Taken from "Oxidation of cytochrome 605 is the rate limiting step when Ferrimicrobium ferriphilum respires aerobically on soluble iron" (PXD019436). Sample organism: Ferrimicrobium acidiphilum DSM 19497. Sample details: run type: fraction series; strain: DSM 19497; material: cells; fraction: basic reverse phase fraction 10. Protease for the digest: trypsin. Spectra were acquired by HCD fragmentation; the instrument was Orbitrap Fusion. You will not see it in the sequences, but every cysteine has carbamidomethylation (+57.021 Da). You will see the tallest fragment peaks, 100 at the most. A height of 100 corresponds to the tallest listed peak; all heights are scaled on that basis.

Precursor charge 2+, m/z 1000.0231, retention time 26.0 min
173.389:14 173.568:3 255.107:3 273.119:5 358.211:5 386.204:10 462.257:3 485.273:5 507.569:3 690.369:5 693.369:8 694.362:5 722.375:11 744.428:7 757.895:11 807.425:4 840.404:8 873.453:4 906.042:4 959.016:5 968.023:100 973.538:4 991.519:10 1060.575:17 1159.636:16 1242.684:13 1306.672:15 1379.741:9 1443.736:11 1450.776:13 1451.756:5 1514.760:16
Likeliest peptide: SANLVAHM[+15.9949]VSTQGAAGSIIR
Confidence in the match: very likely
Next best: none
Mods: oxidation on M8
Elemental formula: C83H143N27O28S
Monoisotopic mass: 1998.0317 Da
Matched intensity: 87%
Bonds covered: 9 of 19
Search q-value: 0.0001
Protein's organism: Ferrimicrobium acidiphilum
Measured neutral mass: 1998.032 Da
Order not fixed by the main ion series: S1-N3, T11-Q12, G13-R20
Assigned peaks: 255.107 -> b(3)-18, 273.119 -> b(3), 358.211 -> a(4), 386.204 -> b(4), 485.273 -> b(5), 690.369 -> y(14)-64^2, 693.369 -> b(7), 722.375 -> y(14)^2, 744.428 -> y(8), 757.895 -> y(15)^2, 807.425 -> y(16)^2, 840.404 -> b(8), 968.023 -> parent-64^2, 973.538 -> y(10), 991.519 -> parent-17^2, 1060.575 -> y(11), 1159.636 -> y(12), 1242.684 -> y(13)-64, 1306.672 -> y(13), 1379.741 -> y(14)-64, 1443.736 -> y(14), 1450.776 -> y(15)-64, 1514.760 -> y(15)